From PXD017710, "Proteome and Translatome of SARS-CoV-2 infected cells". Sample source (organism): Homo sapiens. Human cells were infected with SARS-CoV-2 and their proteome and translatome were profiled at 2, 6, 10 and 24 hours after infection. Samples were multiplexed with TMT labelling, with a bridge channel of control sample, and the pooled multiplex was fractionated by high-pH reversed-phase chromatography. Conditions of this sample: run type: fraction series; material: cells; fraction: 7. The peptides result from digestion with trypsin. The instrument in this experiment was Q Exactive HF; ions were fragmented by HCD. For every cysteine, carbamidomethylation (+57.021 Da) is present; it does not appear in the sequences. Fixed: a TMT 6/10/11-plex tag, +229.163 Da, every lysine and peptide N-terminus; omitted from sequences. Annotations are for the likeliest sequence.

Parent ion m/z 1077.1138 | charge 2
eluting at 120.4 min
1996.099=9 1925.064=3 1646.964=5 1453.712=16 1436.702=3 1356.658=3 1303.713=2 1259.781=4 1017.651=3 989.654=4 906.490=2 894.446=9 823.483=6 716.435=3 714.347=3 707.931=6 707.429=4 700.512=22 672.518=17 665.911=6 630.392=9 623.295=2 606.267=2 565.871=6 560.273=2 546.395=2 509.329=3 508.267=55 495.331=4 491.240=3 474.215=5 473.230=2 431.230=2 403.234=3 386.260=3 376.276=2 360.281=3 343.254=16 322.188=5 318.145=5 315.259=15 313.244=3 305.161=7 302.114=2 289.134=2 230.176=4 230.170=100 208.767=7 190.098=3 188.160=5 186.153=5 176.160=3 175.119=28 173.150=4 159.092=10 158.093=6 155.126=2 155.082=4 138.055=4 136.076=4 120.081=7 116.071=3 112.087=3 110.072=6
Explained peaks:
112.087	Imm-R-NH3
120.081	Imm-F
136.076	Imm-Y
155.082	PG internal
158.093	y1-NH3
159.092	Imm-W
175.119	y1
230.170	cleaved tag
302.114	DW internal
305.161	y2-NH3
315.259	a1
318.145	PGY internal
322.188	y2
343.254	b1
431.230	PGYL internal
491.240	y3-NH3
508.267	y3
560.273	y9-NH3^2
606.267	y4-NH3
623.295	y4
630.392	b7^2
665.911	b8^2
672.518	a2
700.512	b2
707.429	b9-H2O^2
716.435	b9^2
823.483	b11^2
894.446	y7
989.654	a5
1017.651	b5
1259.781	b7
1356.658	y11
1453.712	y12
Candidate: LKPGYLEATVDWFR (prob. 99%)
Calculated monoisotopic mass: 2152.2087 Da
Cleavages seen: 11 of 13
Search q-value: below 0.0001
Protein: Inorganic pyrophosphatase (PPA1, Q15181)
Taxon: Homo sapiens
Measured neutral mass: 2152.213 Da
Order taken from the database: G4-Y5, L6-E7